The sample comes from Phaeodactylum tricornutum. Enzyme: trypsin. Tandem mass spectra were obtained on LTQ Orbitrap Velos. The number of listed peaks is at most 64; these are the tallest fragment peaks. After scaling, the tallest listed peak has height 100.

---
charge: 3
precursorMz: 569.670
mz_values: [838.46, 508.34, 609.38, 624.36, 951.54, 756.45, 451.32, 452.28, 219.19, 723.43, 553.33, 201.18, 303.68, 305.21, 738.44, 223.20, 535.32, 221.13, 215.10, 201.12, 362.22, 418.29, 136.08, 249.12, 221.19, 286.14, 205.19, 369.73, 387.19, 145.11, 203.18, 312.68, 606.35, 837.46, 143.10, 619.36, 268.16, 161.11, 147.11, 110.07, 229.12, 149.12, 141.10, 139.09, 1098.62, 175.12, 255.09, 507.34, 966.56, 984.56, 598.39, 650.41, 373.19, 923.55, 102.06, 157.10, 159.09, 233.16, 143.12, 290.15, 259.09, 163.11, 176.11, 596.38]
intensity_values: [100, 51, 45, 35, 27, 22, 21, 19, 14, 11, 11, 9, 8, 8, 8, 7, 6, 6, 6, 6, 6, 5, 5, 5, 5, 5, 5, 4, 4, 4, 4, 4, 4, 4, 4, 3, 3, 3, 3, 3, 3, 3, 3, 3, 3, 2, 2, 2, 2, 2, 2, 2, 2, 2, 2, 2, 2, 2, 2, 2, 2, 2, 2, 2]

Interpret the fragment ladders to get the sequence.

The precursor ion at m/z 569.670 carries charge 3+, so its neutral mass is 1705.988 Da.

y ladder as read from the C-terminus, with water plus a proton (19.018) as the base:
y1 451.32: +432.30 = K(+304.21)
y2 508.34: +57.02 = G
y3 609.38: +101.04 = T
y4 756.45: +147.07 = F
y6 984.56: +228.11 = perhaps D + L/I, or E + V, or M + P (order unknown)
From: last y ion; to: whole peptide (MH+); difference: 722.44 = an unread stretch

b series, read from the N-terminus, beginning at a proton (1.007):
b1 452.28: +451.27 = F with the terminal +304.21
b2 553.33: +101.05 = T
b3 624.36: +71.03 = A
b4 723.43: +99.07 = V
b5 838.46: +115.03 = D
b6 951.54: +113.08 = L/I
b7 1098.62: +147.08 = F
From the final b ion to the whole peptide (MH+ minus water): 590.36 = an unread stretch

With a calculated mass of 1705.986 Da, (itraq8)-FTAVDIFTGK(itraq8) is the matched peptide. The steps do not tell L from I, so the letters chosen there are not shown by the ladders.

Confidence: confident, 99%
Peak labels: y1 451.32, y2 508.34, y3 609.38, y4 756.45, y6 984.56, b1 452.28, b2 553.33, b3 624.36, b4 723.43, b5 838.46, b6 951.54, b7 1098.62, y4-H2O 738.44, y4-H2O^2+ 369.73, y6-H2O 966.56, b2-H2O 535.32, b3-H2O 606.35, a6 923.55, int(DI-CO) 201.12, int(VD) 215.10, int(FT-CO) 221.13, int(DI) 229.12, int(FT) 249.12, int(AVD) 286.14, int(TAVD) 387.19, cleaved tag 305.21